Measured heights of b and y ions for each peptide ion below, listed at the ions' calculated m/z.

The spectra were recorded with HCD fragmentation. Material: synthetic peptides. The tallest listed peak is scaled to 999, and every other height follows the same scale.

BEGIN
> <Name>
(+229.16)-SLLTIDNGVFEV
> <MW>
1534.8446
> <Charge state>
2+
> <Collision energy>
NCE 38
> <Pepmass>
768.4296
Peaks
118.086 : 50 "y1",
247.129 : 40 "y2",
317.202 : 80 "b1",
394.197 : 70 "y3",
430.286 : 260 "b2",
543.370 : 589 "b3",
644.418 : 799 "b4",
757.502 : 390 "b5",
872.529 : 619 "b6",
986.572 : 160 "b7",
1043.593 : 999 "b8",
1142.662 : 220 "b9"
END

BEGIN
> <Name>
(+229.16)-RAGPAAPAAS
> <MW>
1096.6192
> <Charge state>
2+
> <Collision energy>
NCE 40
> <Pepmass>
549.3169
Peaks
106.050 : 20 "y1",
177.087 : 60 "y2",
248.124 : 30 "y3",
341.714 : 110 "b5^2",
345.177 : 200 "y4",
377.232 : 310 "b6^2",
386.271 : 30 "b1",
416.214 : 30 "y5",
425.758 : 619 "b7^2",
461.277 : 999 "b8^2",
496.796 : 390 "b9^2",
514.330 : 20 "b3",
682.420 : 130 "b5",
753.457 : 410 "b6",
921.547 : 110 "b8"
END

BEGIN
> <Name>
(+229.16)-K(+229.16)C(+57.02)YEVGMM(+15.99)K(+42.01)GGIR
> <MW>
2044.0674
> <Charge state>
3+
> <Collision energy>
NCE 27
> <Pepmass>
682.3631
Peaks
175.119 : 290 "y1",
294.218 : 110 "b1^2",
374.233 : 220 "b2^2",
402.246 : 100 "y4",
455.765 : 150 "b3^2",
520.286 : 999 "b4^2",
569.820 : 739 "b5^2",
572.352 : 50 "y5",
598.331 : 230 "b6^2",
663.851 : 320 "b7^2",
719.387 : 70 "y6",
737.369 : 110 "b8^2",
822.422 : 90 "b9^2",
850.932 : 100 "b10^2",
879.443 : 190 "b11^2",
907.449 : 190 "y8",
935.985 : 70 "b12^2",
1006.517 : 140 "y9"
END

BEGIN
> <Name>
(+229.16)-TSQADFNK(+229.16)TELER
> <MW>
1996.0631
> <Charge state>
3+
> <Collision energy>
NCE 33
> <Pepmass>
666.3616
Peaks
175.119 : 490 "y1",
304.162 : 20 "y2",
331.218 : 100 "b1",
417.246 : 160 "y3",
418.250 : 80 "b2",
502.801 : 40 "y6^2",
546.308 : 90 "b3",
559.822 : 40 "y7^2",
617.346 : 50 "b4",
633.356 : 999 "y8^2",
647.336 : 50 "y5",
675.875 : 130 "b8^2",
690.870 : 40 "y9^2",
726.398 : 100 "b9^2",
732.373 : 450 "b5",
790.418 : 50 "y11^2",
790.920 : 240 "b10^2",
833.934 : 110 "y12^2",
847.462 : 80 "b11^2",
879.441 : 10 "b6",
911.983 : 240 "b12^2",
993.484 : 20 "b7"
END

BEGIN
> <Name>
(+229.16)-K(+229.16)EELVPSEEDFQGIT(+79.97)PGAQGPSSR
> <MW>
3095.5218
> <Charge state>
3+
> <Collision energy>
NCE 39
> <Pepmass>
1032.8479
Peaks
175.119 : 190 "y1",
262.151 : 60 "y2",
349.183 : 30 "y3",
358.739 : 120 "b2^2",
423.260 : 999 "b3^2",
428.717 : 50 "y9^2",
446.236 : 150 "y4",
479.802 : 699 "b4^2",
503.257 : 280 "y5",
529.337 : 549 "b5^2",
577.863 : 40 "b6^2",
587.428 : 130 "b1",
621.379 : 70 "b7^2",
631.316 : 130 "y6",
685.900 : 70 "b8^2",
702.353 : 110 "y7",
716.471 : 110 "b2",
750.422 : 50 "b9^2",
759.374 : 150 "y8",
807.935 : 330 "b10^2",
845.513 : 440 "b3",
856.427 : 789 "y9",
881.469 : 50 "b11^2",
958.597 : 480 "b4",
1057.666 : 430 "b5"
END

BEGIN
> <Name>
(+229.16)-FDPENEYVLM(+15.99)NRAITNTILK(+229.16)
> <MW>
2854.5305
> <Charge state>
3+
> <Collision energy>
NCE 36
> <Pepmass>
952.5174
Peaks
376.276 : 260 "y1",
377.239 : 110 "b1",
489.360 : 150 "y2",
492.266 : 999 "b2",
602.444 : 40 "y3",
629.906 : 10 "y9^2",
686.927 : 40 "y10^2",
703.492 : 60 "y4",
718.361 : 60 "b4",
817.534 : 50 "y5",
832.404 : 50 "b5",
877.424 : 10 "b12^2",
918.582 : 120 "y6",
961.446 : 120 "b6",
1012.574 : 10 "y15^2",
1031.666 : 40 "y7",
1069.596 : 20 "y16^2",
1102.703 : 70 "y8",
1124.510 : 80 "b7",
1127.554 : 20 "b17^2",
1182.643 : 170 "y18^2",
1184.096 : 20 "b18^2",
1223.578 : 110 "b8",
1240.157 : 30 "y19^2",
1336.662 : 50 "b9"
END

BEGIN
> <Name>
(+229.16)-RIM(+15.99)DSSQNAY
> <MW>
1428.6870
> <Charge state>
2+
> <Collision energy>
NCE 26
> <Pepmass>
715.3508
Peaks
182.081 : 60 "y1",
253.118 : 60 "y2",
367.161 : 30 "y3",
386.271 : 20 "b1",
468.245 : 20 "b6^2",
495.220 : 10 "y4",
499.355 : 20 "b2",
532.274 : 90 "b7^2",
589.295 : 619 "b8^2",
624.814 : 999 "b9^2",
646.391 : 20 "b3",
669.284 : 60 "y6",
761.418 : 160 "b4",
848.450 : 20 "b5",
935.482 : 40 "b6",
1063.540 : 90 "b7",
1177.583 : 50 "b8",
1248.620 : 30 "b9"
END

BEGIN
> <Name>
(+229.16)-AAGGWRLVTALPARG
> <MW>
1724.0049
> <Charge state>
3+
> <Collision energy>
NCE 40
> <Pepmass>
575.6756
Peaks
232.140 : 60 "y2",
301.207 : 190 "b1",
372.244 : 80 "b2",
400.230 : 380 "y4",
414.738 : 270 "b6^2",
429.266 : 120 "b3",
486.287 : 420 "b4",
513.314 : 160 "y5",
520.814 : 60 "b8^2",
571.338 : 210 "b9^2",
584.352 : 290 "y6",
606.856 : 649 "b10^2",
620.370 : 70 "y11^2",
663.398 : 519 "b11^2",
672.367 : 150 "b5",
677.391 : 140 "y13^2",
685.399 : 599 "y7",
712.910 : 170 "y14^2",
747.443 : 90 "b13^2",
784.468 : 999 "y8",
897.552 : 340 "y9"
END

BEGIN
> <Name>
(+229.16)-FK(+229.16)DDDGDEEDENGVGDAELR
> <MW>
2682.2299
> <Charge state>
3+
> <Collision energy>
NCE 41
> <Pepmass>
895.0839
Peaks
175.119 : 579 "y1",
288.203 : 999 "y2",
377.239 : 120 "b1",
425.265 : 380 "b3^2",
482.779 : 490 "b4^2",
488.283 : 829 "y4",
540.292 : 559 "b5^2",
568.803 : 70 "b6^2",
626.317 : 669 "b7^2",
660.331 : 240 "y6",
690.838 : 220 "b8^2",
755.359 : 140 "b9^2",
812.873 : 470 "b10^2",
816.421 : 250 "y8",
877.394 : 110 "b11^2",
930.464 : 210 "y9",
962.926 : 80 "b13^2",
1059.506 : 210 "y10",
1174.533 : 120 "y11"
END